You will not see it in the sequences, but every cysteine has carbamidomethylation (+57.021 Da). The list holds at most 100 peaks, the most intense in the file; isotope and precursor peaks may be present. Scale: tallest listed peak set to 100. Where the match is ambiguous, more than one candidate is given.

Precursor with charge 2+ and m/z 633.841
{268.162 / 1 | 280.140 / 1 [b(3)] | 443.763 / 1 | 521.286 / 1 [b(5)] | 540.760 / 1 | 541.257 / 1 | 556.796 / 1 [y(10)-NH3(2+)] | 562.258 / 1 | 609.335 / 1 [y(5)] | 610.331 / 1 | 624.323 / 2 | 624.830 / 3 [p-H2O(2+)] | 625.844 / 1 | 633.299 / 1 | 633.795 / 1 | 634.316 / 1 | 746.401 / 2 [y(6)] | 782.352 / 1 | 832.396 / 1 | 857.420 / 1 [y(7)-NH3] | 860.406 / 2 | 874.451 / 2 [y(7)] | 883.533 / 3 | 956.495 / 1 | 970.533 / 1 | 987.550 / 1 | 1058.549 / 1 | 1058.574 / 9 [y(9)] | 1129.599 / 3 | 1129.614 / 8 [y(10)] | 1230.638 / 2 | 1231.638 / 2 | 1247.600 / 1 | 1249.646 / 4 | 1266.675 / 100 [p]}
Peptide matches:
* HAALQHSSLFR (very high)
Modified residues: none | Elemental formula: C56H87N19O15 | Calculated mass: 1265.6629 Da | Matched intensity: 78% | Bond coverage: 6 of 10 | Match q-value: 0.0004 | Precursor neutral mass: 1265.667 Da | Residues whose order the peaks leave open: S7-R11

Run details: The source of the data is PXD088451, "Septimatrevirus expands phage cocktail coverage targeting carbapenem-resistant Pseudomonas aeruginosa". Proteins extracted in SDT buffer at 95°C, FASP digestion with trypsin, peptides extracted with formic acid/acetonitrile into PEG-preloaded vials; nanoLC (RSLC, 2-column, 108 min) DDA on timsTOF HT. Protease used: trypsin. MS instrument: timsTOF HT.